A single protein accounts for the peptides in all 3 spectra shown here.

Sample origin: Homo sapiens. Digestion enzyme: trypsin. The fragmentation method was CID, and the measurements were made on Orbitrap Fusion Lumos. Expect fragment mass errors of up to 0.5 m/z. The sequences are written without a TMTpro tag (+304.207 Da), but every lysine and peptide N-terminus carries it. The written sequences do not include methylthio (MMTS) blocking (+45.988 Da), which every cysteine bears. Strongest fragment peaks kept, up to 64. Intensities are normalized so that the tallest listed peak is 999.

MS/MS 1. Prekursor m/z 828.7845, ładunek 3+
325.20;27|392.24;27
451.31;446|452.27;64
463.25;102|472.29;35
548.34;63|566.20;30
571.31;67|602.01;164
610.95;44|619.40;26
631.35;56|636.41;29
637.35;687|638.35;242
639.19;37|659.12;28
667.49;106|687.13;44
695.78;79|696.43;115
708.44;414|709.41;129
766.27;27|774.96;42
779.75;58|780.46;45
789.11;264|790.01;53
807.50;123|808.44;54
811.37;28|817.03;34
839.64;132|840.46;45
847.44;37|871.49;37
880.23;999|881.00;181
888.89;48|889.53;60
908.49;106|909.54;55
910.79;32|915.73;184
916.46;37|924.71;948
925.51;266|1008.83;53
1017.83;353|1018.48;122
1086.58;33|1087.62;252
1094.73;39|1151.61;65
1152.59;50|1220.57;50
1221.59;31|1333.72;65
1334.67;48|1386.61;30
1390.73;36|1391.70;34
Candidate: SAPATDGSGTALGWTVAWK
Match probability: 99%
Peaks accounted for: 392.24 is b1; 451.31 is y1; 452.27 is y1+i; 463.25 is b2; 602.01 is b11-H2O(2+); 610.95 is b11(2+); 619.40 is y2-H2O; 631.35 is b4; 637.35 is y2; 638.35 is y2+i; 667.49 is b12(2+); 708.44 is y3; 709.41 is y3+i; 789.11 is b14(2+); 807.50 is y4; 808.44 is y4+i; 839.64 is b15(2+); 847.44 is b6; 880.23 is b16-H2O(2+); 888.89 is b16(2+); 908.49 is y5; 909.54 is y5+i; 915.73 is b17-H2O(2+); 924.71 is b17(2+); 1017.83 is b18(2+); 1094.73 is y6; 1151.61 is y7; 1152.59 is y7+i; 1220.57 is b11; 1221.59 is b11+i; 1333.72 is b12; 1334.67 is b12+i; 1390.73 is b13; 1391.70 is b13+i

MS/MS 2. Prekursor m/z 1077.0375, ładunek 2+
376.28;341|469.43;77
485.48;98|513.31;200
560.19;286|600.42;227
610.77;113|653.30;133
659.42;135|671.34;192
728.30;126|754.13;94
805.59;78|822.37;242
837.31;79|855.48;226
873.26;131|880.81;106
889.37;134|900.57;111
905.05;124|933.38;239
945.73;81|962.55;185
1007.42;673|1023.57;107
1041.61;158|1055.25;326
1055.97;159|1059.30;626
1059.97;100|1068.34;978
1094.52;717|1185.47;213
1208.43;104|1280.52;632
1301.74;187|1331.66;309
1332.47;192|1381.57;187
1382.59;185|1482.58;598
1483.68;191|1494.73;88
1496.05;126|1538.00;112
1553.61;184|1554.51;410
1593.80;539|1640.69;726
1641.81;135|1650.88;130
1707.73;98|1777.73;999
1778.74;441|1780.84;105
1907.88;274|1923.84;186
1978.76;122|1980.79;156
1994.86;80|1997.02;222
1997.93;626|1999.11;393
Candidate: AHSATTWSGQYVGGAEAR
Match probability: 99%
Peaks accounted for: 376.28 is b1; 513.31 is b2; 560.19 is y6; 600.42 is b3; 653.30 is b4-H2O; 659.42 is y7; 671.34 is b4; 805.59 is y8-NH3; 822.37 is y8; 855.48 is b6-H2O; 873.26 is b6; 889.37 is y17(2+); 933.38 is y9-NH3; 1007.42 is y10; 1041.61 is b7-H2O; 1059.30 is b7; 1068.34 is precursor-H2O(2+); 1094.52 is y11; 1185.47 is b9-H2O; 1280.52 is y12; 1331.66 is b10; 1332.47 is b10+i; 1381.57 is y13; 1382.59 is y13+i; 1482.58 is y14; 1483.68 is y14+i; 1494.73 is b11; 1553.61 is y15; 1593.80 is b12; 1640.69 is y16; 1641.81 is y16+i; 1650.88 is b13; 1707.73 is b14; 1777.73 is y17; 1907.88 is b16; 1978.76 is b17

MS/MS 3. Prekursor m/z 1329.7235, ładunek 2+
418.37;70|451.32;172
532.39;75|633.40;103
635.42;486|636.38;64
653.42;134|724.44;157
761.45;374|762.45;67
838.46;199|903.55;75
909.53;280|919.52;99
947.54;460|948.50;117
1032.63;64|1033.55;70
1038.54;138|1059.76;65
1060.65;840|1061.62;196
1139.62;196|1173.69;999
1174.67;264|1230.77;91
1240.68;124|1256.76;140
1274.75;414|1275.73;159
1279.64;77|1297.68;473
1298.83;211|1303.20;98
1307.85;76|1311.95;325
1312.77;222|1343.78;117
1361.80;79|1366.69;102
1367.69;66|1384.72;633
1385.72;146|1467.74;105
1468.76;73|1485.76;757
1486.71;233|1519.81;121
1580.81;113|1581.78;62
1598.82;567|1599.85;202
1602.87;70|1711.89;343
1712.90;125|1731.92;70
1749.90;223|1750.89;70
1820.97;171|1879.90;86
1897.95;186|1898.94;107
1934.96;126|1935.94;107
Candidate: INTQWLLTSGTTEANAW(+15.99)K
Match probability: 90%
Peaks accounted for: 418.37 is b1; 451.32 is y1; 532.39 is b2; 633.40 is b3; 635.42 is y2-H2O; 653.42 is y2; 724.44 is y3; 761.45 is b4; 762.45 is b4+i; 838.46 is y4; 909.53 is y5; 919.52 is a5; 947.54 is b5; 948.50 is b5+i; 1032.63 is a6; 1038.54 is y6; 1060.65 is b6; 1061.62 is b6+i; 1139.62 is y7; 1173.69 is b7; 1174.67 is b7+i; 1240.68 is y8; 1256.76 is b8-H2O; 1274.75 is b8; 1275.73 is b8+i; 1279.64 is y9-H2O; 1297.68 is y9; 1298.83 is y9+i; 1343.78 is b9-H2O; 1361.80 is b9; 1366.69 is y10-H2O; 1384.72 is y10; 1385.72 is y10+i; 1467.74 is y11-H2O; 1485.76 is y11; 1486.71 is y11+i; 1519.81 is b11; 1580.81 is y12-H2O; 1598.82 is y12; 1599.85 is y12+i; 1602.87 is b12-H2O; 1711.89 is y13; 1712.90 is y13+i; 1731.92 is b13-H2O; 1749.90 is b13; 1750.89 is b13+i; 1820.97 is b14; 1879.90 is y14-H2O; 1897.95 is y14; 1898.94 is y14+i; 1934.96 is b15; 1935.94 is b15+i

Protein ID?
Streptavidin (P22629, Streptomyces avidinii).

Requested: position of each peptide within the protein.
SAPATDGSGTALGWTVAWK (86-104), AHSATTWSGQYVGGAEAR (110-127), INTQWLLTSGTTEANAWK (128-145).

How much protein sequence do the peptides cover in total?
They cover 55 of 183 residues (30%).